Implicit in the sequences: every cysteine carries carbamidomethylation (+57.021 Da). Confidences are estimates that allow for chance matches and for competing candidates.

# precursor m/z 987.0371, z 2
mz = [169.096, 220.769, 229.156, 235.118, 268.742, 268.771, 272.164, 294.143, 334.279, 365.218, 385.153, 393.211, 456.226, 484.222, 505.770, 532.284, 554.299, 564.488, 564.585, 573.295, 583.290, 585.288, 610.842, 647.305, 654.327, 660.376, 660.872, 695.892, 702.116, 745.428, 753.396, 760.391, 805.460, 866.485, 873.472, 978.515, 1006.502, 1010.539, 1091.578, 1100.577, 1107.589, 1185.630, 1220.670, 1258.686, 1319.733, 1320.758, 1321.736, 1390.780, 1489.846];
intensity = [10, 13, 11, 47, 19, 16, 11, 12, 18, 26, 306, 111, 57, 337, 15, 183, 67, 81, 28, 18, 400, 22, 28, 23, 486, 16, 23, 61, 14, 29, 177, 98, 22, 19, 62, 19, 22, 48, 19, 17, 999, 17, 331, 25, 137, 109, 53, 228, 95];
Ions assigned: y6 = 532.28, y7 = 647.31, y8 = 760.39, y9 = 873.47, y10 = 1010.54, y10++ = 505.77, y11 = 1107.59, y11++ = 554.30, y12 = 1220.67, y12++ = 610.84, y13 = 1319.73, y13++ = 660.38, y14 = 1390.78, y14++ = 695.89, y15 = 1489.85, y15++ = 745.43, b3 = 385.15, b4 = 484.22, b5 = 583.29, b6 = 654.33, b7 = 753.40, b8 = 866.49, b10 = 1100.58, a4 = 456.23, prec-NH3++ = 978.52, int. PH = 235.12, y13++ iso1 = 660.87
Peptide: [Gln->pyro-Glu]-QLCVVAVLPHILDTGAAGR (confidence 99%)
Calculated mass: 1972.0564 Da
Share of listed intensity explained: 86%
Bond coverage: 11 of 18
Protein's organism: Homo sapiens
Precursor neutral mass: 1972.060 Da
Order taken from the database: Q1-C3, T14-R19

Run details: Source organism: Homo sapiens. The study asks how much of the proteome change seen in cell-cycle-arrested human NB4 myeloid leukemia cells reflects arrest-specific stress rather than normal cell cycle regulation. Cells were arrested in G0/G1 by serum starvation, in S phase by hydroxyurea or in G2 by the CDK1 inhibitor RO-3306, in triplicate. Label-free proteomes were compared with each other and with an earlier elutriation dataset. The sample: strain: NB4; material: cells; medium: RPMI-1640; method: label-free nanoLC-MS/MS, Q Exactive, Top10 HCD. MS/MS fragmentation: HCD.